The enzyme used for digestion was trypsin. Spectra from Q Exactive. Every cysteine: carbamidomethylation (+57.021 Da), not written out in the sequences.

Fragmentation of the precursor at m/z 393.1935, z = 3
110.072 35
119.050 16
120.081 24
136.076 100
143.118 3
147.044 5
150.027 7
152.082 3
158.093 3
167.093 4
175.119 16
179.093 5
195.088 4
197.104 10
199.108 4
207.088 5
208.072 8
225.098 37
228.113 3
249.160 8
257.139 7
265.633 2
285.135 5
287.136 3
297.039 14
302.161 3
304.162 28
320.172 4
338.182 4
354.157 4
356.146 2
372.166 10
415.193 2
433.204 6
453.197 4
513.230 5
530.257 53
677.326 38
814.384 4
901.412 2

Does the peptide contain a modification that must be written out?
No, there is none to report.

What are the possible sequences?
{"YISHFPEER": "very strong"}

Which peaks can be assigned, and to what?
* 110.072 = H immonium
* 120.081 = F immonium
* 136.076 = Y immonium
* 158.093 = y(1)-NH3
* 175.119 = y(1)
* 197.104 = int SH-CO
* 207.088 = int SH-H2O
* 225.098 = int SH
* 249.160 = a(2)
* 257.139 = int HF-CO
* 265.633 = y(4)++
* 285.135 = int HF
* 287.136 = y(2)-NH3
* 304.162 = y(2)
* 320.172 = int ISH-H2O
* 338.182 = int ISH
* 354.157 = int SHF-H2O
* 356.146 = int PEE
* 372.166 = int SHF
* 415.193 = y(3)-H2O
* 433.204 = y(3)
* 513.230 = y(4)-NH3
* 530.257 = y(4)
* 677.326 = y(5)
* 814.384 = y(6)
* 901.412 = y(7)

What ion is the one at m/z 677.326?
Peak at m/z 677.326, assigned y(5): the last 5 residues (FPEER), charge 1+.